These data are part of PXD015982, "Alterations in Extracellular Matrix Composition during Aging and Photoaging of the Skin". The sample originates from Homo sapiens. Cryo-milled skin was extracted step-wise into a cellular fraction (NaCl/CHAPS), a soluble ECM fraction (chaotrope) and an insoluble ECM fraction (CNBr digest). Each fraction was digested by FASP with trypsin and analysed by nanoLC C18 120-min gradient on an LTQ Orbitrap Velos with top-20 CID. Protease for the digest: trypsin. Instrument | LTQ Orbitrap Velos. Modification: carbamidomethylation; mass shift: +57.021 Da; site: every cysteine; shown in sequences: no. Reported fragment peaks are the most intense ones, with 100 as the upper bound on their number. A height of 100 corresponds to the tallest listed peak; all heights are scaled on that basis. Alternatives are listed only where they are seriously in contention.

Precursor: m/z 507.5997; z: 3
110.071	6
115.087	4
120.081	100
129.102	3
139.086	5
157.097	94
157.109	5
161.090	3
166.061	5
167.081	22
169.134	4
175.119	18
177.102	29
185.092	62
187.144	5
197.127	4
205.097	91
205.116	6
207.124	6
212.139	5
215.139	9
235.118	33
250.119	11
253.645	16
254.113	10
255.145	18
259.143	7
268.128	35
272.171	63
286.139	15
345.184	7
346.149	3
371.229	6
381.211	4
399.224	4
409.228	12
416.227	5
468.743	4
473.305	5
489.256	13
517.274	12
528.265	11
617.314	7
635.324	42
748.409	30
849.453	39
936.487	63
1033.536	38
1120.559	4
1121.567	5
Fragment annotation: {"175.119": "y1", "272.171": "y2", "409.228": "y3", "205.116": "y3 2+", "253.645": "y4 2+", "635.324": "y5", "748.409": "y6", "849.453": "y7", "936.487": "y8", "468.743": "y8 2+", "1033.536": "y9", "517.274": "y9 2+", "1120.559": "y10", "205.097": "b2", "157.109": "y1-H2O", "255.145": "y2-NH3", "489.256": "y4-NH3", "617.314": "y5-H2O", "416.227": "y7-H2O 2+", "177.102": "a2", "129.102": "GV-CO internal", "157.097": "GV internal", "167.081": "PS-H2O internal", "169.134": "VP-CO internal", "185.092": "PS internal", "187.144": "TL-CO internal", "197.127": "VP internal", "207.124": "PH-CO internal", "215.139": "TL internal", "235.118": "PH internal", "268.128": "PST-H2O internal", "286.139": "PST internal", "381.211": "VPSP internal", "399.224": "PSTL internal", "528.265": "PSTLE internal", "110.071": "imm(H)", "120.081": "imm(F)", "1121.567": "y10 iso1"}
Proposed peptide: FGVPSPSTLEPHPR (0.99)
Precursor error: -0.7 ppm
Cleavages seen: 11 of 13
Measured neutral mass: 1519.777 Da